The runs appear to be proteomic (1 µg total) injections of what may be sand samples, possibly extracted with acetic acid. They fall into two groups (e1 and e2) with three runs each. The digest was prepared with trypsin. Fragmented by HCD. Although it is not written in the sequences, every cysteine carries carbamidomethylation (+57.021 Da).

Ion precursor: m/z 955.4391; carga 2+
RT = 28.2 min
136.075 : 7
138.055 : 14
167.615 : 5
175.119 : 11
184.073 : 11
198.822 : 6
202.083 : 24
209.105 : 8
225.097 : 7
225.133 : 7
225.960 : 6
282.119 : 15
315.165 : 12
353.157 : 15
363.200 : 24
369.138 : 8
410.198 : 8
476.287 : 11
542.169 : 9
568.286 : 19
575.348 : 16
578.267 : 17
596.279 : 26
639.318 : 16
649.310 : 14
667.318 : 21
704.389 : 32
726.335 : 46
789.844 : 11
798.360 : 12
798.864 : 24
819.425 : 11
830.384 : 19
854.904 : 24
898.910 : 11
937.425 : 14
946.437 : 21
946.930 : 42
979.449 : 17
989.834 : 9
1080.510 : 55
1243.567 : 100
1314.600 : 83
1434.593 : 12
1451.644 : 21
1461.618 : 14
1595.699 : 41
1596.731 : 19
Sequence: NSIGSHAYTCDEVITSR
Certainty: 99%
Formula: C78H124N24O30S; Monoisotopic mass: 1908.8636 Da; Precursor error: +0.0 ppm; Matched intensity: 84%; Backbone bonds with an ion: 13 of 16; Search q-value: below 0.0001; Order not shown by the fragments: N1-S2, G4-S5, T15-S16
Peak annotations:
136.075,immonium Y
175.119,y1
184.073,b2-H2O
202.083,b2
209.105,internal HA
225.097,internal SH
282.119,internal GSH
315.165,b3
353.157,internal GSHA
363.200,y3
476.287,y4
568.286,a6
575.348,y5
578.267,b6-H2O
596.279,b6
639.318,a7
649.310,b7-H2O
667.318,b7
704.389,y6
726.335,y12^2
789.844,y14-NH3^2
798.360,y14^2
819.425,y7
830.384,b8
854.904,y15^2
946.437,precursor-H2O^2
946.930,precursor-NH3^2
979.449,y8
1080.510,y9
1243.567,y10
1314.600,y11
1434.593,b13
1451.644,y12
1595.699,y14